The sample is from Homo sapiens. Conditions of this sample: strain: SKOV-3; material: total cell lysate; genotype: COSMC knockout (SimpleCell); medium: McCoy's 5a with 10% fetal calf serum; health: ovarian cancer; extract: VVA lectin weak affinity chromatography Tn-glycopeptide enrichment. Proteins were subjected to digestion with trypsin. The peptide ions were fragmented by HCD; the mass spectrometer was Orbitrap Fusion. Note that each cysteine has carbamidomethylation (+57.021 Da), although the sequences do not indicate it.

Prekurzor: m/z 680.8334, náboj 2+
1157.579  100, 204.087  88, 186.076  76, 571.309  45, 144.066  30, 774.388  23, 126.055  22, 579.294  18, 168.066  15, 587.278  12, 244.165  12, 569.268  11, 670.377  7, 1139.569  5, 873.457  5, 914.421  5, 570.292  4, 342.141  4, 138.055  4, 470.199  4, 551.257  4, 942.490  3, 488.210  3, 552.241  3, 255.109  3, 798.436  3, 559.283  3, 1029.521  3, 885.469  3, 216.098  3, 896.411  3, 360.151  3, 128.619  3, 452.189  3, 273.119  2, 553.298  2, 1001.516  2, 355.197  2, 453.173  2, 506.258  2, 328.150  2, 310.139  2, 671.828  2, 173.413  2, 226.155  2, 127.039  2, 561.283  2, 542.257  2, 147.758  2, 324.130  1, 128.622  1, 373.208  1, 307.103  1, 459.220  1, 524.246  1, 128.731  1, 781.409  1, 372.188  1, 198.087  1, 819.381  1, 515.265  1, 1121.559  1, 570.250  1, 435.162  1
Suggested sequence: AGSGSQVPT[+203.0794]EPK (prob. 90%)
Elemental formula: C56H93N15O24; Monoisotopic mass: 1359.6518 Da; Precursor error: +0.3 ppm; From protein: Syndecan-4 (SDC4, P31431); Location: 93-104; Taxon: Homo sapiens
Annotated peaks: b3-H2O+ at 198.087; b3+ at 216.098; y2-H2O+ at 226.155; y2+ at 244.165; b4-H2O+ at 255.109; b4+ at 273.119; b5-H2O+ at 342.141; y3-H2O+ at 355.197; b5+ at 360.151; y3+ at 373.208; b6-H2O+ at 470.199; b6+ at 488.210; a7+ at 559.283; b7-H2O+ at 569.268; b7-NH3+ at 570.250; b7+ at 587.278; parent-H2O++ at 671.828; y5+ at 774.388; y6+ at 873.457; y7+ at 1001.516